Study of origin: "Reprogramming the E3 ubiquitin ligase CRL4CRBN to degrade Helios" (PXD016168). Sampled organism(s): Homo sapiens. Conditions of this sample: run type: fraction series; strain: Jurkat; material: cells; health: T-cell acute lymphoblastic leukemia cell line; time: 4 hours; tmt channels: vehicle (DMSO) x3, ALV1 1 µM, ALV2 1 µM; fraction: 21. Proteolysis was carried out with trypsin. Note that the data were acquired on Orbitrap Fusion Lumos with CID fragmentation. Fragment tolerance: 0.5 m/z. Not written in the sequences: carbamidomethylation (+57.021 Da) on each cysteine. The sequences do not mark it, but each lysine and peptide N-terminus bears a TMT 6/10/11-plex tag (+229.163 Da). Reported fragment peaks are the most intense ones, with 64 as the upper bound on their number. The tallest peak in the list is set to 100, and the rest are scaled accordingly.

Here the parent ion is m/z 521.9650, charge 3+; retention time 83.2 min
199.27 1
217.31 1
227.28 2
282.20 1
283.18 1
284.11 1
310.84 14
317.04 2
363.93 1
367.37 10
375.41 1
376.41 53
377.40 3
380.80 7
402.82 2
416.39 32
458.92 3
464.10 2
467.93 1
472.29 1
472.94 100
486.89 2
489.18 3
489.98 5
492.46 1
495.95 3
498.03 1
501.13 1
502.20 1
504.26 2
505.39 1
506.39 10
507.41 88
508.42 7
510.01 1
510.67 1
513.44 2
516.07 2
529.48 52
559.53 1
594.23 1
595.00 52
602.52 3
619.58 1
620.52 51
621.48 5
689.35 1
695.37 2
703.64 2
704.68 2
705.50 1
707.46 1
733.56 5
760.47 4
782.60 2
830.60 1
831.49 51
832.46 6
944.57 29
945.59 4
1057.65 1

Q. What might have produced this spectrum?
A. ETDNAAIIMK (99%)

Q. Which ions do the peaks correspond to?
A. y3²⁺ at 310.84, y4²⁺ at 367.37, y1 at 376.41, y1 13C at 377.40, b5²⁺ at 380.80, b6²⁺ at 416.39, b7²⁺ at 472.94, y2 at 507.41, y2 13C at 508.42, b8²⁺ at 529.48, b9²⁺ at 595.00, y3-H2O at 602.52, y3 at 620.52, y3 13C at 621.48, y4 at 733.56, b5 at 760.47, b6 at 831.49, b6 13C at 832.46, b7 at 944.57, b7 13C at 945.59

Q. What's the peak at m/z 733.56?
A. The m/z 733.56 peak is y4, meaning the last 4 residues (IIMK), charge 1+.

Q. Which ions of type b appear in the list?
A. b5, b6, b7, b8 and b9.